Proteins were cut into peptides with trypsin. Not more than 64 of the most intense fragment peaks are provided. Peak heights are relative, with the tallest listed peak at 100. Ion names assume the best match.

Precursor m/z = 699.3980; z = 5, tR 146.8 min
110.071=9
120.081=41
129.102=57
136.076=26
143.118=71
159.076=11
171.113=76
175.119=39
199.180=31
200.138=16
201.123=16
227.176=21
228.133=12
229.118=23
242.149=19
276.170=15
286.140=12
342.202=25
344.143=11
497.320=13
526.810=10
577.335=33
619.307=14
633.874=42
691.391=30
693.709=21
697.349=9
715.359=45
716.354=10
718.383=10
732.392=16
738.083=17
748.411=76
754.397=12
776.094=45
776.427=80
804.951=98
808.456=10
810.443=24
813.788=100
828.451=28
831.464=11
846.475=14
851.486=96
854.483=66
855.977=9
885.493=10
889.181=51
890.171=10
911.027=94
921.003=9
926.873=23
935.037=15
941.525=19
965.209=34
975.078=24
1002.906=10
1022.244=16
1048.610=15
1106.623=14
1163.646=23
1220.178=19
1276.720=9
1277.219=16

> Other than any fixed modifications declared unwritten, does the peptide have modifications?
None to report.

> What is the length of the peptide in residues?
The peptide has 31 residues.

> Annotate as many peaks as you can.
y20 3+ = 813.788; y13 2+ = 804.951; y21 3+ = 851.486; y15 2+ = 911.027; y19 3+ isotope = 776.427; y12 2+ = 748.411; b2 = 171.113; a2 = 143.118; y14 2+ = 854.483; y22 3+ = 889.181; b8 = 715.359; y19 3+ = 776.094; y10 2+ = 633.874; F immonium = 120.081; y1 = 175.119; y24 3+ = 965.209; y9 2+ = 577.335; internal-LL-CO = 199.180; y11 2+ = 691.391; b9 = 828.451; Y immonium = 136.076; internal-IDL = 342.202; y16 2+ = 975.078; b9-H2O = 810.443; y23 3+ = 926.873; y19 2+ = 1163.646; internal-ID = 229.118; internal-LL = 227.176; b10 = 941.525; y20 2+ = 1220.178; b3 = 242.149; internal-ID-CO = 201.123; y21 2+ isotope = 1277.219; internal-IN-CO = 200.138; y17 2+ = 1048.610; internal-FK = 276.170; y4 = 497.320; internal-IN = 228.133; internal-GID = 286.140; internal-LDD = 344.143; internal-AS = 159.076; y8 2+ = 526.810; y25 3+ = 1002.906; H immonium = 110.071; b8-H2O = 697.349; y21 2+ = 1276.720

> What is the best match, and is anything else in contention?
1) VAASTGIDLLLLDDFKLVINDLTYHVRPPKR (99%)